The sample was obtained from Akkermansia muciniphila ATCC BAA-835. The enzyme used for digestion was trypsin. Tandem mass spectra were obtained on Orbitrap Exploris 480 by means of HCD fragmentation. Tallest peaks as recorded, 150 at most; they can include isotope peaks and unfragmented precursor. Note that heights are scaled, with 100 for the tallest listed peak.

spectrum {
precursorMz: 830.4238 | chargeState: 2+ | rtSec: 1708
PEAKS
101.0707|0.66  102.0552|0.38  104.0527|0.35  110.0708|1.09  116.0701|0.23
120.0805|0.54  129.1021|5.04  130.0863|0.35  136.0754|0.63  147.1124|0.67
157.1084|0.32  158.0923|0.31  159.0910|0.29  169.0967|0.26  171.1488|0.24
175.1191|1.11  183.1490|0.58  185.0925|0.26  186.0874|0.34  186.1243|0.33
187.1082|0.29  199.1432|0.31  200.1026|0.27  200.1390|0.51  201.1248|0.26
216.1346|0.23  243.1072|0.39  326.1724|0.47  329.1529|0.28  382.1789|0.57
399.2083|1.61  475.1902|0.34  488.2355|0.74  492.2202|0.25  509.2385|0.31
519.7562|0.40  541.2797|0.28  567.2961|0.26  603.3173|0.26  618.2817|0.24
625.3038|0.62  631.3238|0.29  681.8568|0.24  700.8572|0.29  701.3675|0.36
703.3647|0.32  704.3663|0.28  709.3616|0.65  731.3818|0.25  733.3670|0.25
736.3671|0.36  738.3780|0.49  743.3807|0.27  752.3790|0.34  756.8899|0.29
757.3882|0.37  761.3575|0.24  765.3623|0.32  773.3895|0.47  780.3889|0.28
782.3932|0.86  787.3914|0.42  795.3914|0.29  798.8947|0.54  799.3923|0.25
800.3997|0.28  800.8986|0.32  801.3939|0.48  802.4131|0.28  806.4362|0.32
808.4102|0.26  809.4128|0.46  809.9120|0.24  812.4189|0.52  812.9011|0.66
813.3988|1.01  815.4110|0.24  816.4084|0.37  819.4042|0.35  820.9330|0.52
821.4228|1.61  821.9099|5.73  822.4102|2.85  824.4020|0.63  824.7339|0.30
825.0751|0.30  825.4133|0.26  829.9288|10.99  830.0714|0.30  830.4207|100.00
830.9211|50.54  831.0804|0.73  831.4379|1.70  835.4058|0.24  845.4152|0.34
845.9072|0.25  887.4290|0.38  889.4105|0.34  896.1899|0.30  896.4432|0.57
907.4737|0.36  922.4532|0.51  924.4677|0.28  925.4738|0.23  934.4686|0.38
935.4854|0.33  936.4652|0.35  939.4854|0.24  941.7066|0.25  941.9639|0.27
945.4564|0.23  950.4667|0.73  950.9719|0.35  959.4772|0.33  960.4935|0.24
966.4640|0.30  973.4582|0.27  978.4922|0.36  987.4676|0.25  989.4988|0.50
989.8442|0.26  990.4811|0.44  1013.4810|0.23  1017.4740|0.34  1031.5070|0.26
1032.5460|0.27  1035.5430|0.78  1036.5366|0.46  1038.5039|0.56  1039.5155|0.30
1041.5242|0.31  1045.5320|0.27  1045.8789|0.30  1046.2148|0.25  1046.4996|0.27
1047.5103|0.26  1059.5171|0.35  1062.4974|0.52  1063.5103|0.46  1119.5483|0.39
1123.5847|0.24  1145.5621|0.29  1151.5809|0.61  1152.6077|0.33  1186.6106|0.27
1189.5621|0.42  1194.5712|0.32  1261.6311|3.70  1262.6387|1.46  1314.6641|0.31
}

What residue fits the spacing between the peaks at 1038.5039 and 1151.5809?
A gap of 113.0770 fits leucine or isoleucine (L/I), residue mass 113.0841.

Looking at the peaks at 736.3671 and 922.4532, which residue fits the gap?
The observed gap, 186.0861, agrees with the residue mass of tryptophan (W), 186.0793.

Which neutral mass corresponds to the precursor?
1658.833 Da, the result of (m/z minus 1.00728) times 2.

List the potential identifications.
* NQRPELWNIYNGR (near certain, 99%)

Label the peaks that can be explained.
101.0707 immonium Q; 102.0552 immonium E; 136.0754 immonium Y; 157.1084 y1-18; 158.0923 y1-17; 159.0910 immonium W; 175.1191 y1; 243.1072 b2; 329.1529 y3-17; 382.1789 b3-17; 399.2083 b3; 492.2202 y4-17; 509.2385 y4; 519.7562 b8(2+); 567.2961 b9-18(2+); 625.3038 b5; 631.3238 y10(2+); 700.8572 y11-17(2+); 709.3616 y11(2+); 736.3671 y6; 738.3780 b6; 773.3895 y12(2+); 821.4228 parent-18(2+); 821.9099 parent-17(2+); 822.4102 parent-17(2+) M+1; 830.4207 parent(2+); 830.9211 parent(2+) M+1; 922.4532 y7; 924.4677 b7; 925.4738 b7 M+1; 1035.5430 y8; 1038.5039 b8; 1039.5155 b8 M+1; 1151.5809 b9; 1261.6311 y10; 1262.6387 y10 M+1; 1314.6641 b10

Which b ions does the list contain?
b2, b3, b5, b6, b7, b8, b9 and b10.

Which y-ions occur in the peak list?
y1, y4, y6, y7, y8, y10, y11 and y12.